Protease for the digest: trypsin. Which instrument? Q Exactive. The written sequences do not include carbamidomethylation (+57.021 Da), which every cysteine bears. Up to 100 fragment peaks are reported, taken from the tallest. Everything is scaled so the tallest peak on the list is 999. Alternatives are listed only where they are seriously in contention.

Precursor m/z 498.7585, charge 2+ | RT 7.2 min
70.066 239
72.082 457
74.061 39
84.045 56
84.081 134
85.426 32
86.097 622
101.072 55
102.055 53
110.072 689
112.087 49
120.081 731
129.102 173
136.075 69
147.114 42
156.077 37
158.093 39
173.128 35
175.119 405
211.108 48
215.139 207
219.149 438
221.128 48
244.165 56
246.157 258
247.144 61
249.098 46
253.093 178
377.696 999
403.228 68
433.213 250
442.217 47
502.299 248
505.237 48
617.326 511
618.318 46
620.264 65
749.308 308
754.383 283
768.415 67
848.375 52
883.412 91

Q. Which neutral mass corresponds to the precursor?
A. Using (m/z − 1.00728) × 2, the mass is 995.502 Da.

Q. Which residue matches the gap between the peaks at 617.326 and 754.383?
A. Delta = 137.057; match: histidine (H) (residue mass 137.059).

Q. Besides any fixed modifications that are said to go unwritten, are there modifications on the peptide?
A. None.

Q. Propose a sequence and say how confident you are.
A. LEHDVVER, probability 99%

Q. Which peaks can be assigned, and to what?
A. V immonium (72.082); E-H2O immonium (84.045); L/I immonium (86.097); E immonium (102.055); H immonium (110.072); R-NH3 immonium (112.087); y1-NH3+ (158.093); y1+ (175.119); a2+ (215.139); internal HD (253.093); y6++ (377.696); y3+ (403.228); y7-H2O++ (433.213); y7++ (442.217); y4+ (502.299); y5+ (617.326); y6+ (754.383)